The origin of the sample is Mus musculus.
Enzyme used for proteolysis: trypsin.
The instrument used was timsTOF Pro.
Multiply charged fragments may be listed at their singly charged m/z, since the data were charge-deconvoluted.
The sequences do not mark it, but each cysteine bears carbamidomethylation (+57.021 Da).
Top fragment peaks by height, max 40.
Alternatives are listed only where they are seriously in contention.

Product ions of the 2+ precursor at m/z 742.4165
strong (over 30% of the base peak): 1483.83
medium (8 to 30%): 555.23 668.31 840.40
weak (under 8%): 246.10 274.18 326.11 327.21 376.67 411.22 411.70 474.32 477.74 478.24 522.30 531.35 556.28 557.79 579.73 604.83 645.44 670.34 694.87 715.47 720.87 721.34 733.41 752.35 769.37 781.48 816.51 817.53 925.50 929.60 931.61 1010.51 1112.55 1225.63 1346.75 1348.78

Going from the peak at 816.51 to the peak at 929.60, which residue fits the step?
gap=113.09; residue=leucine or isoleucine (L/I); residue mass=113.08

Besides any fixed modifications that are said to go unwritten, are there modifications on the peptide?
None.

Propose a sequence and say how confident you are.
HGCTVLTALGTILK, 99%

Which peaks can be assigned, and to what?
b8-H2O++ = 411.70 | y4+ = 474.32 | y5+ = 531.35 | b5+ = 555.23 | b11++ = 556.28 | b6+ = 668.31 | y7+ = 715.47 | parent-H2O++ = 733.41 | b7+ = 769.37 | y8+ = 816.51 | b8+ = 840.40 | y9+ = 929.60 | b10+ = 1010.51 | y13+ = 1346.75 | parent+ = 1483.83

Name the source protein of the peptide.
Myoglobin (Mb, P04247), residues 65 to 78.

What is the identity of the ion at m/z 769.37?
Ion: b7+. m/z: 769.37. Corresponds to the first 7 residues (HGCTVLT), charge 1+.